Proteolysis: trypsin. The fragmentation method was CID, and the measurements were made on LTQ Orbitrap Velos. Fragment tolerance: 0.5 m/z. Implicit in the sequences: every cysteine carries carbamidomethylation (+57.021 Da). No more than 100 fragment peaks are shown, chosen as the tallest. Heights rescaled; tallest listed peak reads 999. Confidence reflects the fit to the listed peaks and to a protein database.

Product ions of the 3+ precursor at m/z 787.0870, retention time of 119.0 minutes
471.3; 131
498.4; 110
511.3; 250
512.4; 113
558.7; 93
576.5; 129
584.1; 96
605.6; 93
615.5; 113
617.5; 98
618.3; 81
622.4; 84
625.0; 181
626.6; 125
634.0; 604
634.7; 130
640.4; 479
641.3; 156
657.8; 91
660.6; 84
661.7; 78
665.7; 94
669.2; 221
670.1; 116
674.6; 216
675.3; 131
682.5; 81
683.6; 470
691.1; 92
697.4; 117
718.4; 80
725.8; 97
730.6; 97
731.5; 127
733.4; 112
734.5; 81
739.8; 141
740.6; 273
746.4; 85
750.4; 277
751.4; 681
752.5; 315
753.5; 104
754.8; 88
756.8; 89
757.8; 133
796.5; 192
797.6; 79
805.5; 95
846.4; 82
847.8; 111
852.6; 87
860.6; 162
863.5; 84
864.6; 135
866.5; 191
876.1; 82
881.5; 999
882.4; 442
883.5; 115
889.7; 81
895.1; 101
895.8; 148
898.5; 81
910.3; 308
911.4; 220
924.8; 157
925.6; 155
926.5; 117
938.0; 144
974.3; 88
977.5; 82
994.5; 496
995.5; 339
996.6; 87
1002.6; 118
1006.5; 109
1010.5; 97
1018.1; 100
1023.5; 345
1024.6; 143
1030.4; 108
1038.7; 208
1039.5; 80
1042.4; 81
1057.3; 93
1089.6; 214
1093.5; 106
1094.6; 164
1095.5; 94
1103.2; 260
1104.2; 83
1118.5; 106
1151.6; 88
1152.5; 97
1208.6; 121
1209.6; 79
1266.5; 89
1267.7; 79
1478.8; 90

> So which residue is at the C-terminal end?
It is lysine (K).

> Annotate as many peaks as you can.
511.3 -> y(4) | 640.4 -> y(5) | 881.5 -> y(7) | 994.5 -> y(8) | 1208.6 -> y(10) | 697.4 -> b(6) | 1023.5 -> b(9) | 1151.6 -> b(10) | 576.5 -> b(10) 2+ | 634.0 -> b(11) 2+ | 683.6 -> b(12) 2+ | 1478.8 -> b(13) | 860.6 -> b(15) 2+ | 1038.7 -> b(18) 2+ | 1103.2 -> b(19) 2+ | 750.4 -> y(6)-H2O | 863.5 -> y(7)-H2O | 977.5 -> y(8)-NH3 | 1006.5 -> b(9)-NH3 | 796.5 -> b(7) or b(14) 2+ | 641.3 -> y(5) isotope | 882.4 -> y(7) isotope | 995.5 -> y(8) isotope | 1024.6 -> b(9) isotope | 1209.6 -> y(10) isotope

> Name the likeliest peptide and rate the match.
VMDTHLVNIQDVILQENLEK[Label:13C(6)15N(2)], probability 0.99

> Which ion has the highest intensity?
At m/z 881.5 the ion is y(7), which denotes the last 7 residues (LQENLEK), charge 1+.

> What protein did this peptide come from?
TBC1 domain family member 5 (TBC1D5, Q92609), residues 612 to 631.

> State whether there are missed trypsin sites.
No, none.

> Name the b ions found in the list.
b6, b9, b10, b11, b12, b13, b15, b18 and b19.